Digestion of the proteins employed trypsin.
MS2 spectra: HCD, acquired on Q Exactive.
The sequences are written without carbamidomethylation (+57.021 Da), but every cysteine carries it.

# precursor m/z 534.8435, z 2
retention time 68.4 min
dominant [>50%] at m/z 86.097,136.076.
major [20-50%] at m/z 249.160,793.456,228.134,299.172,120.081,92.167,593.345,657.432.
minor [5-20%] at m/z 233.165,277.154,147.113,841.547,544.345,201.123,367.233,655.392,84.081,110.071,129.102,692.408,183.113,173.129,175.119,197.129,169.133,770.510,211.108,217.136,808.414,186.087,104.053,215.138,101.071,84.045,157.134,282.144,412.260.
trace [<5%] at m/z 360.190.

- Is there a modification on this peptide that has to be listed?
  No, there is none to report.

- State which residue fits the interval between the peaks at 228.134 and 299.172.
  Measured gap 71.038 versus residue mass 71.037: a match to alanine (A).

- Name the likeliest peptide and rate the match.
  LNAILGQIVK [very strong]

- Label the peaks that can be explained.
  84.05 = Q-NH3 immonium; 84.08 = K-NH3 immonium; 86.10 = L/I immonium; 101.07 = Q immonium; 129.10 = y1-H2O; 147.11 = y1; 211.11 = b2-NH3; 228.13 = b2; 282.14 = b3-NH3; 299.17 = b3; 412.26 = b4; 544.35 = y5; 657.43 = y6; 692.41 = b7-H2O; 770.51 = y7; 841.55 = y8

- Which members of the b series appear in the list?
  b2, b3 and b4.

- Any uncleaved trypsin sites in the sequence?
  Missed cleavages: none.

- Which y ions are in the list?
  y1, y5, y6, y7 and y8.

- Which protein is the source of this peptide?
  Glutamate receptor 1 (Gria1, P23818), residues 209 to 218.